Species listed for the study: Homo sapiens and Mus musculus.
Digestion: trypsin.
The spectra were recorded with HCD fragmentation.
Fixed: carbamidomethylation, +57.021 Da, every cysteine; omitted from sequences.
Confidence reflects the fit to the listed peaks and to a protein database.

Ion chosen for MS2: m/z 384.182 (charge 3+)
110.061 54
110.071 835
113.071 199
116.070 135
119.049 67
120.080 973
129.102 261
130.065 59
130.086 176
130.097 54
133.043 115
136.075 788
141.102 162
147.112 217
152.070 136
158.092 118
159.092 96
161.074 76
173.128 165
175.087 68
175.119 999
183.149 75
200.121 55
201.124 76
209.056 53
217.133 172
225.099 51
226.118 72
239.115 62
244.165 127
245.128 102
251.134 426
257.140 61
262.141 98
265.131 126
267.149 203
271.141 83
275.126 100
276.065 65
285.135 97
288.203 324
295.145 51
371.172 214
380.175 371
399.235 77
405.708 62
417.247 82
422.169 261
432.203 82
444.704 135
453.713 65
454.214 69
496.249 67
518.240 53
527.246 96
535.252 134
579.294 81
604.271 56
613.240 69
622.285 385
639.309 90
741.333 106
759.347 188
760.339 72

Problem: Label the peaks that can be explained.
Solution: 110.07 imm. H, 120.08 imm. F, 129.10 y1-H2O+, 130.09 y1-NH3+, 133.04 imm. C(cam), 147.11 y1+, 173.13 int(SL-CO), 201.12 int(SL), 217.13 a2+, 225.10 int(HS), 245.13 b2+, 257.14 int(FH-CO), 262.14 y2+, 265.13 b4++, 267.15 int(FF-CO), 276.07 int(CD), 285.14 int(FH), 295.15 int(FF), 371.17 y6-H2O++, 380.18 y6++, 422.17 y3+, 432.20 int(FFH), 444.70 y7-H2O++, 453.71 y7++, 454.21 y7++ iso1, 518.24 y8-H2O++, 527.25 y8++, 535.25 y4+, 604.27 y5-H2O+, 622.29 y5+, 741.33 y6-H2O+, 759.35 y6+

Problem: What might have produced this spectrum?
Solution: PFFHSLCDK
Confidence in the match: confident
Also possible: none

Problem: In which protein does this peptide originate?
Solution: Thioredoxin (Txn, P10639, Mus musculus), residues 40 to 48.